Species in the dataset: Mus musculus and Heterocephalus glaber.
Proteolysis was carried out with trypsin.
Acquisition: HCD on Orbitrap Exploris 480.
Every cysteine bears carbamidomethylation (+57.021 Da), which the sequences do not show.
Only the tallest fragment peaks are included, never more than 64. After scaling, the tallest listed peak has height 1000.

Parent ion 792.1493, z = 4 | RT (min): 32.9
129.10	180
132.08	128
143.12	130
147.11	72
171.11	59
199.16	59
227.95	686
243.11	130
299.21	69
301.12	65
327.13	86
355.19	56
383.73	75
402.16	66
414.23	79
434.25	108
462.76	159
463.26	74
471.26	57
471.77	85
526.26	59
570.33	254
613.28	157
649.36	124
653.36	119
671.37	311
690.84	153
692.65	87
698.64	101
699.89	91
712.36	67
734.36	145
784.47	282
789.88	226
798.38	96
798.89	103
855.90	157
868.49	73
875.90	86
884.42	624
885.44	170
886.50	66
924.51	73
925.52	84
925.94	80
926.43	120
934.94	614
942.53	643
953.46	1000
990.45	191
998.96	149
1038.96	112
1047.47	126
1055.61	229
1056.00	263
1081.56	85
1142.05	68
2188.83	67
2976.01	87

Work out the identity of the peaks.
147.11 [y1] | 526.26 [y4] | 613.28 [y5] | 712.36 [y6] | 953.46 [y9] | 1081.56 [y10] | 690.84 [y13^2+] | 734.36 [y14^2+] | 798.38 [y15^2+] | 855.90 [y16^2+] | 884.42 [y17^2+] | 934.94 [y18^2+] | 998.96 [y19^2+] | 1056.00 [y20^2+] | 299.21 [b3] | 414.23 [b4] | 471.26 [b5] | 570.33 [b6] | 671.37 [b7] | 784.47 [b8] | 942.53 [b10] | 471.77 [b10^2+] | 1055.61 [b11] | 649.36 [b13^2+] | 699.89 [b14^2+] | 129.10 [y1-H2O] | 789.88 [y15-NH3^2+] | 875.90 [y17-NH3^2+] | 925.94 [y18-H2O^2+] | 926.43 [y18-NH3^2+] | 990.45 [y19-NH3^2+] | 1047.47 [y20-NH3^2+] | 653.36 [b7-H2O] | 383.73 [b8-H2O^2+] | 434.25 [b9-H2O^2+] | 924.51 [b10-H2O] | 462.76 [b10-H2O^2+] | 463.26 [b10-NH3^2+] | 143.12 [int(AV-CO)] | 171.11 [int(AV)] | 243.11 [int(NQ)] | 301.12 [int(GDQ)] | 798.89 [y15^2+ 13C]

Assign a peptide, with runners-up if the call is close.
KAVDGVTLTGINQTGDQSGQNKPGSVSSYEK 99%

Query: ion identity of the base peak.
m/z 953.46 corresponds to y9, i.e. the last 9 residues (PGSVSSYEK), charge 1+.

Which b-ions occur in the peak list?
b3, b4, b5, b6, b7, b8, b10, b11, b13 and b14.